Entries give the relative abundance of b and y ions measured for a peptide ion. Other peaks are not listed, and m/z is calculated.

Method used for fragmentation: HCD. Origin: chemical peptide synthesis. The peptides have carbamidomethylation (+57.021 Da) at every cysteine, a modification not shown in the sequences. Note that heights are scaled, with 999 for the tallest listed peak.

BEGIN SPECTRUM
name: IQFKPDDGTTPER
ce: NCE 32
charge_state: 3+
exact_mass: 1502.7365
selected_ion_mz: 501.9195
175.119:179 y1,
201.111:150 y3^2,
242.150:333 b2,
251.635:57 y4^2,
302.158:2 y5^2,
304.162:39 y2,
365.200:14 b6^2,
389.218:35 b3,
401.214:701 y3,
422.714:9 b7^2,
451.224:8 b8^2,
494.223:365 y9^2,
501.748:12 b9^2,
502.262:315 y4,
517.313:4 b4,
558.270:247 y10^2,
600.798:4 b11^2,
603.310:90 y5,
631.804:138 y11^2,
660.331:294 y6,
665.320:15 b12^2,
695.833:108 y12^2,
729.393:11 b6,
775.358:180 y7,
890.385:85 y8,
901.441:25 b8,
987.438:999 y9,
1002.489:12 b9,
1115.533:39 y10,
1262.601:2 y11
END SPECTRUM

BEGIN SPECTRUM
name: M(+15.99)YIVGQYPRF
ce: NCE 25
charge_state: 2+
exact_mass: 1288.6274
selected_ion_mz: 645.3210
166.086:20 y1,
311.106:466 b2,
322.187:11 y2,
419.240:145 y3,
424.190:706 b3,
433.730:5 y7^2,
490.272:14 y8^2,
523.258:94 b4,
562.781:15 b9^2,
571.803:5 y9^2,
580.280:11 b5,
582.303:134 y4,
708.339:26 b6,
710.362:73 y5,
767.383:755 y6,
866.452:999 y7,
871.402:35 b7,
979.536:484 y8,
1142.599:61 y9
END SPECTRUM

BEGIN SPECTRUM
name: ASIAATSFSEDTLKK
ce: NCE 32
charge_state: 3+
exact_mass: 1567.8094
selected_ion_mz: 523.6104
147.113:415 y1,
159.076:382 b2,
272.160:224 b3,
275.208:192 y2,
343.198:92 b4,
388.292:63 y3,
484.258:153 y8^2,
489.340:133 y4,
527.774:254 y9^2,
578.298:688 y10^2,
604.366:146 y5,
613.817:454 y11^2,
649.335:999 y12^2,
705.877:219 y13^2,
733.409:135 y6,
749.383:78 b8,
749.393:78 y14^2,
820.441:594 y7,
967.509:475 y8,
1054.542:512 y9,
1155.589:272 y10,
1226.626:118 y11
END SPECTRUM

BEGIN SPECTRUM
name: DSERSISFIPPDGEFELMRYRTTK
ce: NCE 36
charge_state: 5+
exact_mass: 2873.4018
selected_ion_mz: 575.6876
147.113:247 y1,
203.066:30 b2,
248.160:124 y2,
344.667:7 b6^2,
349.208:11 y3,
356.871:15 y8^3,
388.183:35 b7^2,
448.908:22 y10^3,
478.261:11 y7^2,
488.210:26 b4,
534.803:96 y8^2,
581.622:372 y14^3,
599.324:63 y9^2,
613.973:999 y15^3,
615.312:52 b11^2,
672.858:84 y10^2,
688.326:54 b6,
737.380:18 y11^2,
765.890:200 y12^2,
767.396:22 y19^3,
775.358:123 b7,
823.404:191 y13^2,
871.930:352 y14^2,
920.466:64 y23^3,
922.427:281 b8,
1035.510:49 b9
END SPECTRUM

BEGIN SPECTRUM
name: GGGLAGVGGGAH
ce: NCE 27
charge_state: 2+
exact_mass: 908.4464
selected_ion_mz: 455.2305
115.050:12 b2,
156.077:293 y1,
172.072:94 b3,
227.114:58 y2,
249.127:14 y6^2,
284.135:54 y3,
285.156:199 b4,
313.156:12 y8^2,
341.157:97 y4,
356.193:149 b5,
369.698:18 y9^2,
398.178:615 y5,
413.214:54 b6,
497.247:168 y6,
512.283:31 b7,
554.268:999 y7,
569.304:5 b8,
625.305:980 y8,
738.389:19 y9,
795.411:14 y10
END SPECTRUM

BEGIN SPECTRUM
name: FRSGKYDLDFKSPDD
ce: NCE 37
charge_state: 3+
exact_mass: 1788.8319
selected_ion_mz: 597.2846
134.045:246 y1,
249.072:182 y2,
288.666:67 b5^2,
304.177:170 b2,
346.124:999 y3,
370.198:376 b6^2,
427.711:796 b7^2,
433.157:466 y4,
448.230:245 b4,
484.253:163 b8^2,
541.767:263 b9^2,
561.251:175 y5,
576.325:829 b5,
615.301:65 b10^2,
679.349:151 b11^2,
708.320:181 y6,
722.865:256 b12^2,
739.389:175 b6,
771.391:22 b13^2,
823.347:140 y7,
854.416:400 b7,
936.431:70 y8,
967.500:42 b8,
1051.458:31 y9,
1082.526:290 b9,
1229.595:95 b10
END SPECTRUM

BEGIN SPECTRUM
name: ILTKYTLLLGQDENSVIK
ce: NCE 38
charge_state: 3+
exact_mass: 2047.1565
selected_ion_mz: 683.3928
147.113:703 y1,
227.175:482 b2,
260.197:567 y2,
328.223:195 b3,
359.265:161 y3,
446.297:269 y4,
456.318:155 b4,
560.340:282 y5,
619.381:407 b5,
689.383:353 y6,
720.429:582 b6,
804.410:741 y7,
833.513:722 b7,
932.468:173 y8,
946.597:425 b8,
989.490:999 y9,
1102.574:236 y10
END SPECTRUM

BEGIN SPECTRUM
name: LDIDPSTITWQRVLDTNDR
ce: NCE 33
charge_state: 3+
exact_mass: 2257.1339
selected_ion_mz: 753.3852
175.119:214 y1,
229.118:264 b2,
342.202:62 b3,
457.229:73 b4,
505.237:207 y4,
651.831:22 y10^2,
809.421:107 y13^2,
852.937:188 y14^2,
901.463:999 y15^2,
958.977:235 y16^2,
1015.519:111 y17^2,
1073.032:59 y18^2
END SPECTRUM

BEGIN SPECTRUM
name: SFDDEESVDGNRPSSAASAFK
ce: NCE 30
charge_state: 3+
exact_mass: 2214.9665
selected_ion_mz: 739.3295
147.113:88 y1,
235.108:291 b2,
294.181:122 y2,
350.135:117 b3,
365.218:25 y3,
452.250:44 y4,
465.162:56 b4,
511.275:8 y10^2,
523.287:26 y5,
568.296:7 y11^2,
594.204:33 b5,
596.807:283 y12^2,
654.321:244 y13^2,
703.855:147 y14^2,
747.371:509 y15^2,
811.892:434 y16^2,
865.441:73 y9,
876.413:289 y17^2,
933.927:372 y18^2,
991.440:999 y19^2,
1064.974:19 y20^2,
1192.607:49 y12
END SPECTRUM

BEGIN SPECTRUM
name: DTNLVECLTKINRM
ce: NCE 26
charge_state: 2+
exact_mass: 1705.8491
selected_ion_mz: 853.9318
150.058:20 y1,
217.082:51 b2,
306.159:65 y2,
331.125:642 b3,
420.202:415 y3,
444.209:865 b4,
518.276:37 y8^2,
533.286:400 y4,
543.277:301 b5,
582.797:183 y9^2,
632.331:270 y10^2,
644.334:36 b11^2,
661.381:300 y5,
672.320:146 b6,
688.873:283 y11^2,
745.895:412 y12^2,
762.429:385 y6,
779.406:505 b13^2,
796.418:799 y13^2,
875.513:221 y7,
945.435:61 b8,
1035.544:471 y8,
1046.482:80 b9,
1164.586:999 y9,
1174.577:50 b10,
1263.655:448 y10,
1287.661:103 b11,
1376.739:34 y11,
1401.704:35 b12
END SPECTRUM